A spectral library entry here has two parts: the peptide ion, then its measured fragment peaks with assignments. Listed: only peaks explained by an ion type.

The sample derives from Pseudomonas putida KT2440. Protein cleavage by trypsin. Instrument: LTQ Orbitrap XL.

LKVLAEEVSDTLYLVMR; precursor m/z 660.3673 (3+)
136.075	56	Y immonium
175.118	41	y1
185.164	42	int VL-CO
213.159	13	int VL
215.138	15	int TL
405.228	32	y3
518.313	50	y4
681.373	100	y5
783.460	13	b7
794.460	19	y6
895.511	13	y7
1097.561	17	y9
ID confidence: 0.99

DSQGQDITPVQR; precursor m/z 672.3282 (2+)
101.071	56	Q immonium
175.071	4	a2
175.119	20	y1
185.055	3	b2-H2O
203.063	3	b2
303.175	7	y2
313.114	22	b3-H2O
331.122	4	b3
388.142	8	b4
499.297	100	y4
600.344	77	y5
713.425	36	y6
828.455	71	y7
956.515	9	y8
1013.532	70	y9
ID confidence: 0.99